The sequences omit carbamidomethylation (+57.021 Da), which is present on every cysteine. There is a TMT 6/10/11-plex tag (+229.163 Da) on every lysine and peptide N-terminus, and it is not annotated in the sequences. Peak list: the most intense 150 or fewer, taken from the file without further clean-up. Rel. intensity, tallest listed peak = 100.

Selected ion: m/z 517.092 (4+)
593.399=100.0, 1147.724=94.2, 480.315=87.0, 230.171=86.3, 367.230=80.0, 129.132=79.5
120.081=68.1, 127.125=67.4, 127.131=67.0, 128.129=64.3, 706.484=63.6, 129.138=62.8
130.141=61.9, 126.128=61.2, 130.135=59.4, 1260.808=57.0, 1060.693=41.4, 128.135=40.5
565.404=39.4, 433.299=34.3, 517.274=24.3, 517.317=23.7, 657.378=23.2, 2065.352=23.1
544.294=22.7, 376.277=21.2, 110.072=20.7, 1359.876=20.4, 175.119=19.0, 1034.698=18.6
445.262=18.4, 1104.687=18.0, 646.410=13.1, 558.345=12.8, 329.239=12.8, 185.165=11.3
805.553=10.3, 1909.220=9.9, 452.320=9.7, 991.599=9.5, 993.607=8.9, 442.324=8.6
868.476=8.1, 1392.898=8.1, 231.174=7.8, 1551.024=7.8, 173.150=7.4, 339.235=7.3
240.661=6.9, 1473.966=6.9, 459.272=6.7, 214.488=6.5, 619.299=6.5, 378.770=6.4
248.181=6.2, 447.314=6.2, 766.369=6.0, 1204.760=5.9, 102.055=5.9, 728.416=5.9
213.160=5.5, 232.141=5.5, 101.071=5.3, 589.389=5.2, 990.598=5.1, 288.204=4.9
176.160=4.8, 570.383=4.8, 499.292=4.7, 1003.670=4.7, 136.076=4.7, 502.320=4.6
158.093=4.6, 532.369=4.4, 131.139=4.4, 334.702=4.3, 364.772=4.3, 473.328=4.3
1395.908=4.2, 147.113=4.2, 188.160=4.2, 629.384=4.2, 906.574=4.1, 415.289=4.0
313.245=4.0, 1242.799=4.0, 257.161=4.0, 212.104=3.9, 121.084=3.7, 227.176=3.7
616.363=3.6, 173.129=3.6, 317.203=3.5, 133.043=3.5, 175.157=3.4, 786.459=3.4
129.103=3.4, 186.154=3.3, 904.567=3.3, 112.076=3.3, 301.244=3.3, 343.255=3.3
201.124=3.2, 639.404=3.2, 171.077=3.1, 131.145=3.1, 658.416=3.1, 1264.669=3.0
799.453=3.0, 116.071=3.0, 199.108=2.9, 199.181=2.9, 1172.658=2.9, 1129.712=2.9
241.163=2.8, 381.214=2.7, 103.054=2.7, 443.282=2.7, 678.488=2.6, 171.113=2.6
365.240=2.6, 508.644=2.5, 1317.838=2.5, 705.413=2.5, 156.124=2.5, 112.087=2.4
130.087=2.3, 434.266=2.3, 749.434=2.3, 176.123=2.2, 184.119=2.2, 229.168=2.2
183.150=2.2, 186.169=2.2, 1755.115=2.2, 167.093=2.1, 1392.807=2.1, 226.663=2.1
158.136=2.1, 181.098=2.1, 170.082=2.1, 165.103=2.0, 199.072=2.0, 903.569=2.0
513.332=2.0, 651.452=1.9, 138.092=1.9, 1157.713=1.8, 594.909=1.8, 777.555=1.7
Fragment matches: 376.277 y1 +K, 433.299 y2 +G, 532.369 y3 +V, 589.389 y4 +G, 646.410 y5 +G, 1003.670 y6 +K, 1060.693 y7 +G, 1147.724 y8 +S, 1260.808 y9 +L, 1359.876 y10 +V, 367.230 b1 +H, 184.119 b1++, 480.315 b2 +I, 240.661 b2++, 593.399 b3 +I, 706.484 b4 +L, 805.553 b5 +V, 415.289 y2-H2O, 629.384 y5-NH3, 1129.712 y8-H2O, 1242.799 y9-H2O, 339.235 a1, 452.320 a2, 565.404 a3, 678.488 a4, 777.555 a5, 2065.352 p, 173.129 int. LS-CO, 185.165 int. LV-CO, 199.181 int. II-CO, 201.124 int. LS, 213.160 int. LV, 227.176 int. II, 502.320 int. SGK, 110.072 Imm-H, 230.171 tag ion, 126.128 reporter ion, 127.125 reporter ion, 127.131 reporter ion, 128.129 reporter ion, 128.135 reporter ion, 129.132 reporter ion, 129.138 reporter ion, 130.135 reporter ion, 130.141 reporter ion, 131.139 reporter ion, 131.145 reporter ion, 186.169 int. LV-CO isotope, 231.174 tag ion isotope, 241.163 b2++ isotope
Peptide: HIILVLSGKGGVGK
How sure: 99%
Theoretical neutral mass: 2064.3392 Da; Bonds covered: 13 of 13; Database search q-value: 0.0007; From protein: Cytosolic Fe-S cluster assembly factor NUBP2 (NUBP2, Q9Y5Y2); Organism: Homo sapiens; Precursor neutral mass: 2064.339 Da; Order not shown by the fragments: none

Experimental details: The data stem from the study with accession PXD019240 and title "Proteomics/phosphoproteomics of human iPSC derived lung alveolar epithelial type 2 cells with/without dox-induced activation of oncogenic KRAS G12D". The sample was taken from Homo sapiens. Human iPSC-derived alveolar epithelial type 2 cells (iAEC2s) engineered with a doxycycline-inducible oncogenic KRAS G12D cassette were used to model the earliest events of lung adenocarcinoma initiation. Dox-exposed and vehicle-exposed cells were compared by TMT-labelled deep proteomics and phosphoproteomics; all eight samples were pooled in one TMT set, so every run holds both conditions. Experimental condition: strain: iPSC line with NKX2-1 GFP and SFTPC tdTomato reporters; material: iPSC-derived alveolar epithelial type 2 cells; genotype: doxycycline-inducible KRAS G12D in AAVS1; extract: whole proteome; tmt mix: doxycycline vs vehicle. The digest was prepared with trypsin. Mass spectrometer used: Q Exactive HF-X. Fragment m/z values are singly charged equivalents where a charge could be assigned, and as recorded otherwise.